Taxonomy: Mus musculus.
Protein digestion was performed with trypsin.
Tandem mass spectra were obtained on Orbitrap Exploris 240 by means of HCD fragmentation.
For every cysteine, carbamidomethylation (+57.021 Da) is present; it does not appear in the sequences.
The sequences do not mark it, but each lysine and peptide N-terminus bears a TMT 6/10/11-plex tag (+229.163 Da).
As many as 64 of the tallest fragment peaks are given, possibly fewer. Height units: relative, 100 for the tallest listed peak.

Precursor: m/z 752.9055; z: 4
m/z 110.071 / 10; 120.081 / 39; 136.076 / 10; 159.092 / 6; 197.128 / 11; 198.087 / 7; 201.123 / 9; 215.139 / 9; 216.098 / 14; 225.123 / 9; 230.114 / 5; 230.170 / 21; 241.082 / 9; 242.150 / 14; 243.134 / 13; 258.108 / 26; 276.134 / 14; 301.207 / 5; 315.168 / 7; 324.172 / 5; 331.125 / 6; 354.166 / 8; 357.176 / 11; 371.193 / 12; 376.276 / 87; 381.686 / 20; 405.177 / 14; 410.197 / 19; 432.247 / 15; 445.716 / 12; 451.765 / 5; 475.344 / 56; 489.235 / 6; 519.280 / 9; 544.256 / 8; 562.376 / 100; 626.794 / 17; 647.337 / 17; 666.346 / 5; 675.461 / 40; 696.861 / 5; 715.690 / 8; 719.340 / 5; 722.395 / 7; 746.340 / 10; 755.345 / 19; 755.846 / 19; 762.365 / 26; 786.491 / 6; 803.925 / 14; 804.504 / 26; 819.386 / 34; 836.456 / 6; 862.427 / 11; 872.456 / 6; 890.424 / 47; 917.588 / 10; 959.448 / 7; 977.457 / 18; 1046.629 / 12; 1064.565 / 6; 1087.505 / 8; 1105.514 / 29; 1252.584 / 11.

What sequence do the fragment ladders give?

Precursor neutral mass is 3007.593 Da (m/z 752.9055, charge state 4+).

y ladder (C-terminus first), start = water + proton (19.018):
y1 376.276: +357.258 = K(+229.16)
y2 475.344: +99.068 = V
y3 562.376: +87.032 = S
y4 675.461: +113.085 = L/I
y5 804.504: +129.043 = E
y6 917.588: +113.084 = L/I
y7 1046.629: +129.041 = E
Last y ion to MH+: 1961.97 = an unresolved gap

Stepping through the b ions from the N-terminus, beginning from a proton (1.007):
b1 301.207: +300.200 = A with the terminal +229.16
b2 432.247: +131.040 = M
b3 519.280: +87.033 = S
b4 647.337: +128.057 = Q
b5 762.365: +115.028 = D
b6 819.386: +57.021 = G
b7 890.424: +71.038 = A
b8 977.457: +87.033 = S
b9 1105.514: +128.057 = Q
b10 1252.584: +147.070 = F

Joining the ladders at b 1252.584 and y 1046.629: 710.39 = an unresolved gap

Result: AMSQDGASQF<gap 710.39>ELELSVK, incomplete where a mass is shown. Each L may be isoleucine.

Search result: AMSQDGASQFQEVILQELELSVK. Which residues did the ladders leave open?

QEVILQ accounts for the 710.39 gap (calc. 710.396).
Total: 3007.594 Da calculated, 3007.593 Da from the precursor.

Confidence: 99%
Peak assignments: 120.081 [immonium F] | 198.087 [internal SQ-H2O] | 201.123 [internal LS] | 215.139 [internal EL-CO] | 216.098 [internal SQ] | 225.123 [internal EL-H2O] | 230.114 [internal QE-CO] | 230.170 [cleaved tag] | 242.150 [internal LQ] | 243.134 [internal EL] | 258.108 [internal QE] | 276.134 [internal QF] | 301.207 [b1] | 331.125 [internal SQD] | 357.176 [internal QEV] | 371.193 [internal LQE] | 376.276 [y1] | 405.177 [internal FQE] | 432.247 [b2] | 475.344 [y2] | 519.280 [b3] | 562.376 [y3] | 647.337 [b4] | 675.461 [y4] | 762.365 [b5] | 786.491 [y5-H2O] | 804.504 [y5] | 819.386 [b6] | 862.427 [a7] | 890.424 [b7] | 917.588 [y6] | 959.448 [b8-H2O] | 977.457 [b8] | 1046.629 [y7] | 1087.505 [b9-H2O] | 1105.514 [b9] | 1252.584 [b10]